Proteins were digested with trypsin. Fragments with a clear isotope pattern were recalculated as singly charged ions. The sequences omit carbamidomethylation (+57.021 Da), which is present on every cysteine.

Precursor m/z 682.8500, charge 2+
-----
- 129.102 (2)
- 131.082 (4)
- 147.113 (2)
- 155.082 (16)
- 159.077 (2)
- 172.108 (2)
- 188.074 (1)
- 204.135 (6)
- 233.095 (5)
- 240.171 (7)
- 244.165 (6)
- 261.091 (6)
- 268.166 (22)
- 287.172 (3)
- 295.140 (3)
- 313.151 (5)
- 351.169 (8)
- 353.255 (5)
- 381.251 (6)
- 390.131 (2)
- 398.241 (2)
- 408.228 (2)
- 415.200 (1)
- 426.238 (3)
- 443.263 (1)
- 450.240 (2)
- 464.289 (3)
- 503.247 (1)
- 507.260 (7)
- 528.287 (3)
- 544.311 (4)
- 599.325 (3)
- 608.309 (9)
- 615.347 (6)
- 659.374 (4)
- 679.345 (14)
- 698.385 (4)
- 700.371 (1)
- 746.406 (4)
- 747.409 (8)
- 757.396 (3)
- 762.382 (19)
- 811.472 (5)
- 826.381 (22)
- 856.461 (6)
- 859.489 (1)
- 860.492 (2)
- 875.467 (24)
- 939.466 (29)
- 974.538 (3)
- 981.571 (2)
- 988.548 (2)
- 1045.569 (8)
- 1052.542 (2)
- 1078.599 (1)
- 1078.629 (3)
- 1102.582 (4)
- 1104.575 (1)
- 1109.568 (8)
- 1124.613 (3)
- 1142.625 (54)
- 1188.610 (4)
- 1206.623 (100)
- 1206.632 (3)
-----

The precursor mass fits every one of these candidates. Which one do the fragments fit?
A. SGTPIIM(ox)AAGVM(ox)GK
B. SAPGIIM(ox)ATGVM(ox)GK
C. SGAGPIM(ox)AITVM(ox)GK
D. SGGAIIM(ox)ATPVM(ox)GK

B: SAPGIIM(ox)ATGVM(ox)GK. Matched ions (b and y): 5 for A, 16 for B, 4 for C and 4 for D.

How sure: 0.99
What each peak is: y1 (147.113) | y2 (204.135) | y3 (351.169) | y4 (450.240) | y5 (507.260) | y6 (608.309) | y7 (679.345) | y8 (826.381) | y9 (939.466) | y10 (1052.542) | y11 (1109.568) | y12 (1206.623) | b2 (159.077) | b4 (313.151) | b5 (426.238) | b8 (757.396) | y1-H2O (129.102) | y3-CH4SO (287.172) | y5-CH4SO (443.263) | y6-CH4SO (544.311) | y7-CH4SO (615.347) | y8-CH4SO (762.382) | y9-CH4SO (875.467) | y10-CH4SO (988.548) | y11-CH4SO (1045.569) | y12-CH4SO (1142.625) | y12-H2O (1188.610) | b4-H2O (295.140) | b5-H2O (408.228) | a2 (131.082) | a5 (398.241) | int(PG) (155.082) | int(PGI) (268.166) | int(PGII) (381.251) | int(PGIIM(ox)) (528.287) | int(PGIIM(ox)A) (599.325)